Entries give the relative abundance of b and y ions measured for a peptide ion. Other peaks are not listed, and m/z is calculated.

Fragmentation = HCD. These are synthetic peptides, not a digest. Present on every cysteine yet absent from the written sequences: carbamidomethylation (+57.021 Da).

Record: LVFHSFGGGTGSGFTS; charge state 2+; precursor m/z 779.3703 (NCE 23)
106.050  1 = y1
207.098  87 = y2
213.160  10 = b2
354.166  10 = y3
360.228  2 = b3
411.187  5 = y4
497.287  7 = b4
498.219  7 = y5
502.253  1 = b10(2+)
530.764  3 = b11(2+)
555.241  14 = y6
574.280  8 = b12(2+)
584.319  7 = b5
602.791  27 = b13(2+)
656.289  7 = y7
673.294  6 = y14(2+)
676.325  41 = b14(2+)
722.828  1 = y15(2+)
726.849  100 = b15(2+)
731.388  14 = b6
788.409  10 = b7
827.353  9 = y10
845.430  8 = b8
902.452  9 = b9
974.421  2 = y11
1003.500  15 = b10
1060.521  10 = b11
1147.553  18 = b12
1198.512  1 = y13
1204.575  32 = b13
1345.581  5 = y14
1351.643  42 = b14

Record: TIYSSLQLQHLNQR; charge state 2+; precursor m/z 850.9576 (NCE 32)
175.119  19 = y1
215.139  81 = b2
303.178  15 = y2
378.202  20 = b3
417.220  46 = y3
454.757  2 = y7(2+)
465.234  6 = b4
518.786  6 = y8(2+)
530.305  50 = y4
552.266  6 = b5
575.328  12 = y9(2+)
618.844  16 = y10(2+)
662.360  36 = y11(2+)
665.350  5 = b6
667.363  100 = y5
743.892  79 = y12(2+)
793.409  3 = b7
795.422  87 = y6
800.434  5 = y13(2+)
906.493  7 = b8
908.506  92 = y7
1036.565  93 = y8
1149.649  41 = y9
1171.611  8 = b10
1236.681  51 = y10
1284.695  7 = b11
1323.713  77 = y11
1398.738  2 = b12
1486.776  70 = y12

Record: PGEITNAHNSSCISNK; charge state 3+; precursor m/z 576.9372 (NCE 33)
131.081  1 = y2(2+)
147.113  23 = y1
155.081  49 = b2
261.156  30 = y2
284.124  69 = b3
348.188  48 = y3
397.208  23 = b4
410.701  20 = b8(2+)
461.272  8 = y4
467.723  17 = b9(2+)
498.256  4 = b5
511.239  9 = b10(2+)
523.738  31 = y9(2+)
554.755  7 = b11(2+)
559.256  11 = y10(2+)
612.299  8 = b6
616.278  14 = y11(2+)
621.302  15 = y5
634.770  14 = b12(2+)
666.802  48 = y12(2+)
683.336  15 = b7
691.312  4 = b13(2+)
708.334  13 = y6
723.344  37 = y13(2+)
734.828  5 = b14(2+)
787.865  22 = y14(2+)
791.849  2 = b15(2+)
795.367  27 = y7
816.376  100 = y15(2+)
820.395  4 = b8
909.409  41 = y8
1046.468  17 = y9
1108.502  2 = b11
1117.505  5 = y10
1231.548  4 = y11
1268.532  2 = b12
1332.596  4 = y12

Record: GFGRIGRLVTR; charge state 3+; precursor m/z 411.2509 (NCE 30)
175.119  100 = y1
205.097  26 = b2
276.167  36 = y2
351.224  29 = y6(2+)
372.717  65 = b7(2+)
375.235  25 = y3
407.767  55 = y7(2+)
418.220  15 = b4
478.793  24 = b9(2+)
488.319  58 = y4
514.328  14 = y9(2+)
529.317  24 = b10(2+)

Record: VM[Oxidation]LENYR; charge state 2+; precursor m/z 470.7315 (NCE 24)
175.119  21 = y1
247.111  48 = b2
338.182  7 = y2
360.195  9 = b3
421.197  35 = y6(2+)
452.225  39 = y3
489.238  7 = b4
581.268  28 = y4
694.352  100 = y5
841.387  17 = y6